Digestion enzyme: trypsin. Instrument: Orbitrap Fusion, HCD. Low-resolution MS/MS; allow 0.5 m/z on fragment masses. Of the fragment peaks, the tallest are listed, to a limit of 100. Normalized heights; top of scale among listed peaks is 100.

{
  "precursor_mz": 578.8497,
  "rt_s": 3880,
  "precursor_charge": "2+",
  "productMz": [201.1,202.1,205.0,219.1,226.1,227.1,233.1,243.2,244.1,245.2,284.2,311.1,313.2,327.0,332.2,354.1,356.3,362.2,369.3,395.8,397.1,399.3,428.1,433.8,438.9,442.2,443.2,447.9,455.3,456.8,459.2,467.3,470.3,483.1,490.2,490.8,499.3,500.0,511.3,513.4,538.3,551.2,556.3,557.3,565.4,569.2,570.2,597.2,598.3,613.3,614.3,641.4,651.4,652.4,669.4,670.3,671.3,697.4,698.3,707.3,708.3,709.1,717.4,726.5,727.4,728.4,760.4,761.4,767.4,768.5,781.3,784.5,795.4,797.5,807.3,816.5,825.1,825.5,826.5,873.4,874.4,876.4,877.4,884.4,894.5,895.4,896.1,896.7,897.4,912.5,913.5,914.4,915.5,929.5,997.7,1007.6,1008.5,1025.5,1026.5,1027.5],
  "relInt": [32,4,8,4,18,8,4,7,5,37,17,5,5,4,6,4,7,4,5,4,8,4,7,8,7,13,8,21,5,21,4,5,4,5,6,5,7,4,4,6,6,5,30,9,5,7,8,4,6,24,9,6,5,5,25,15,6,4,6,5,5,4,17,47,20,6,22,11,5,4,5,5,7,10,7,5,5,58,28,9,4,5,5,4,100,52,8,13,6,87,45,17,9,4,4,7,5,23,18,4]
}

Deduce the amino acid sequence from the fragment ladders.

The uncharged mass of the precursor at m/z 578.8497 (2+) is 1155.685 Da.

b series, read from the N-terminus, starting from a proton (1.007):
b(n) 313.2: +312.2 = a mass that would fit R + R
b(n) 442.2: +129.0 = E
b(n) 499.3: +57.1 = G
b(n) 556.3: +57.0 = G
b(n) 669.4: +113.1 = L/I
b(n) 726.5: +57.1 = G
b(n) 825.5: +99.0 = V
b(n) 912.5: +87.0 = S
b(n) 1025.5: +113.0 = L/I
MH+ less water exceeds the last b ion by 113.2, corresponding to L/I

Partial sequence: {312.2}EGGLGVSLL. I and L are not distinguished.

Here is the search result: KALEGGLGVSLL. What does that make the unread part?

The gap of 312.2 is KAL, calculated 312.216.
Whole peptide: calculated 1155.686 Da, measured 1155.685.

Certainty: high
Peak labels:
245.2 y2+
313.2 b3+
332.2 y3+
442.2 b4+
456.8 b10++
470.3 y5-H2O+
499.3 b5+
538.3 b6-H2O+
556.3 b6+
557.3 b6+ M+1
651.4 b7-H2O+
669.4 b7+
697.4 y8-H2O+
708.3 b8-H2O+
726.5 b8+
727.4 b8+ M+1
797.5 a9+
825.5 b9+
894.5 b10-H2O+
895.4 b10-H2O+ M+1
912.5 b10+
913.5 b10+ M+1
1007.6 b11-H2O+
1025.5 b11+
1026.5 b11+ M+1